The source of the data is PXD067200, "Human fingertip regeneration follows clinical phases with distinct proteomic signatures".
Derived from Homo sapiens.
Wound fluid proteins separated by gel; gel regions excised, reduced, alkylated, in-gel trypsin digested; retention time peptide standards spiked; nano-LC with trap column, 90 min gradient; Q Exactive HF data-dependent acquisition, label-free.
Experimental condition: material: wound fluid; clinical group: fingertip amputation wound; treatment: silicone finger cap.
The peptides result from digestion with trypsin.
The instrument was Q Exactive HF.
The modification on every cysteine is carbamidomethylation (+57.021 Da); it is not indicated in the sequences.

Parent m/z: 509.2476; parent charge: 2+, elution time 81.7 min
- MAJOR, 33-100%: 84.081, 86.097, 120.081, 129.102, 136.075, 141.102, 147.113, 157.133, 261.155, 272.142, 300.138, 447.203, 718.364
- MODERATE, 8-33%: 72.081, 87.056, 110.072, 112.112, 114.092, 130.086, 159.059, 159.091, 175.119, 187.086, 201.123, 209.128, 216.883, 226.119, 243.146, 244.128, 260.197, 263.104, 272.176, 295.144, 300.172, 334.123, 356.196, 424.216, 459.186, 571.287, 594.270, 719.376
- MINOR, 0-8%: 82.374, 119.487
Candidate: (+26)-LCFFYNK, 0.90
PTMs: an acetaldehyde adduct on the N-terminus | Theoretical neutral mass: 1016.4790 Da | Precursor error: +1.6 ppm | Share of listed intensity explained: 65% | Cleavages seen: 5 of 6 | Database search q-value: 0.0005 | Species: Homo sapiens
Marked peaks:
mz,ion
84.08,Imm-K-NH3
86.10,Imm-L/I
87.06,Imm-N
112.11,a1
120.08,Imm-F
129.10,y1-H2O
130.09,y1-NH3
136.08,Imm-Y
147.11,y1
243.15,y2-H2O
244.13,y2-NH3
261.16,y2
272.14,a2
295.14,internal-FF
300.14,b2
424.22,y3
447.20,b3
571.29,y4
594.27,b4
718.36,y5